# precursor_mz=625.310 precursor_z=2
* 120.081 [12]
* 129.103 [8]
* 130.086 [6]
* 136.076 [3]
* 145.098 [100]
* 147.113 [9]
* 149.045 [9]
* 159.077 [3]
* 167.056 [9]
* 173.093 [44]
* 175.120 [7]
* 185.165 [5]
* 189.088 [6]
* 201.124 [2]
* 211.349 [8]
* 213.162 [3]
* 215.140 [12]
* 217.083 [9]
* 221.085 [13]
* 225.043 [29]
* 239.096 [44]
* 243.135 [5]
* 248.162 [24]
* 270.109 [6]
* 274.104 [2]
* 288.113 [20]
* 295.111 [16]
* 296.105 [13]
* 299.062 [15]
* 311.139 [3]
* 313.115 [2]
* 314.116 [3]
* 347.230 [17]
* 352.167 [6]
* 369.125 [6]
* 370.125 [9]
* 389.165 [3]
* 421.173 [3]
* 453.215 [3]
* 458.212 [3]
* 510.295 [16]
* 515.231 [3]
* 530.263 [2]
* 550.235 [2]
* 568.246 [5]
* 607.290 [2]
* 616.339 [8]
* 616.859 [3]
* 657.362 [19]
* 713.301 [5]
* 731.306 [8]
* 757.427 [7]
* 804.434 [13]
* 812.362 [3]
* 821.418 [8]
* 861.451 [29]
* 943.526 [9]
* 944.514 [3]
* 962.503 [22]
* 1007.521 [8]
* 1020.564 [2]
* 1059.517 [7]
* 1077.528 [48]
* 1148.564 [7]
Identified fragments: 147.113 [y1 +K]; 248.162 [y2 +T]; 347.230 [y3 +V]; 510.295 [y4 +Y]; 657.362 [y5 +F]; 804.434 [y6 +F]; 861.451 [y7 +G]; 962.503 [y8 +T]; 1077.528 [y9 +D]; 1148.564 [y10 +A]; 173.093 [b2 +TA]; 389.165 [b4 +DT]; 129.103 [y1-H2O]; 130.086 [y1-NH3]; 1059.517 [y9-H2O]; 530.263 [y9-H2O++]; 270.109 [b3-H2O]; 145.098 [a2]; 159.077 [TG internal]; 189.088 [DT-CO internal]; 201.124 [VT internal]; 217.083 [DT internal]; 274.104 [DTG internal]; 311.139 [FY internal]; 352.167 [GFF internal]; 421.173 [DTGF internal]; 453.215 [TGFF internal]; 458.212 [FFY internal]; 515.231 [GFFY internal]; 120.081 [imm. F]; 136.076 [imm. Y]
Candidate: TADTGFFYVTK, 0.99
Elemental formula: C59H84N12O18
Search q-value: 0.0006
Protein match: Large ribosomal subunit protein bL33 (rpmG, Q578A8)
Measured neutral mass: 1248.605 Da
Order taken from the database: none

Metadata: The biological material was derived from Brucella abortus. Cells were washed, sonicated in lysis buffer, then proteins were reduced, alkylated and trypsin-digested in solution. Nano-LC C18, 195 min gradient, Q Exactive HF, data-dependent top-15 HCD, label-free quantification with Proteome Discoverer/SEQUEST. Proteins were subjected to digestion with trypsin.